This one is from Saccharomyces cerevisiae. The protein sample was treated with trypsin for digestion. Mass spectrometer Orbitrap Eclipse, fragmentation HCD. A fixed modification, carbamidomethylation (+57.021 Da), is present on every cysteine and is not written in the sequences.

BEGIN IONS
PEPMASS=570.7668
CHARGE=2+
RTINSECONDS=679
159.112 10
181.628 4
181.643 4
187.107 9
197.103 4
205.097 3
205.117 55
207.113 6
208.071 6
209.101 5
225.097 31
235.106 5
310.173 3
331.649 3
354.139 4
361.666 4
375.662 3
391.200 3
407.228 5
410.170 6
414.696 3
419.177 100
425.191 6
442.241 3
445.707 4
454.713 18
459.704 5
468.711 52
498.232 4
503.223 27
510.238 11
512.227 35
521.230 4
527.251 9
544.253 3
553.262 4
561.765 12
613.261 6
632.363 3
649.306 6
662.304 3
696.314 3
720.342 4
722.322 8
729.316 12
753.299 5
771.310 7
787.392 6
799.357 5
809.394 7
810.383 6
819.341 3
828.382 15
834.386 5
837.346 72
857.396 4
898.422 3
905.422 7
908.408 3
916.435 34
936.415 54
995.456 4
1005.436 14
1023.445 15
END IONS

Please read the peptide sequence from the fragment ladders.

The 2+ precursor at m/z 570.7668 corresponds to a neutral mass of 1139.519 Da.

y series, C-terminal end first, starting from the mass of water plus a proton (19.018):
y ion 205.117: +186.099 = a gap, perhaps W, or S + V
y ion 787.392: +582.275 = a gap of unknown composition
y ion 916.435: +129.043 = E
Step from the last y ion to MH+: 224.09 = a gap, perhaps H + S

b series read N-terminus first; origin at a proton (1.007):
b2 225.097: +224.090 = a gap, perhaps H + S
b3 354.139: +129.042 = E
b4 510.238: +156.099 = R
b6 722.322: +212.084 = a gap, perhaps D + P
b7 837.346: +115.024 = D
b8 936.415: +99.069 = V
b9 1023.445: +87.030 = S
From: last b ion; to: whole peptide (MH+ - H2O); difference: 99.07 = V

Reading, N- to C-terminus: (224.090 Da)ER(212.084 Da)DVSV (unresolved stretches are given as masses).

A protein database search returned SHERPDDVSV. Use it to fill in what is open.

Gap 224.090 -> SH (224.091)
Gap 212.084 -> PD (212.080)
Total: 1139.521 Da calculated, 1139.519 Da from the precursor.

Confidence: near certain, 99%
Fragment annotation: [(205.117, "y2"), (787.392, "y7"), (916.435, "y8"), (527.251, "y9^2"), (225.097, "b2"), (354.139, "b3"), (510.238, "b4"), (722.322, "b6"), (361.666, "b6^2"), (837.346, "b7"), (419.177, "b7^2"), (936.415, "b8"), (468.711, "b8^2"), (1023.445, "b9"), (512.227, "b9^2"), (187.107, "y2-H2O"), (898.422, "y8-H2O"), (819.341, "b7-H2O"), (410.170, "b7-H2O^2"), (459.704, "b8-H2O^2"), (1005.436, "b9-H2O"), (503.223, "b9-H2O^2"), (197.103, "a2"), (995.456, "a9"), (561.765, "precursor-H2O^2"), (498.232, "int ERPD")]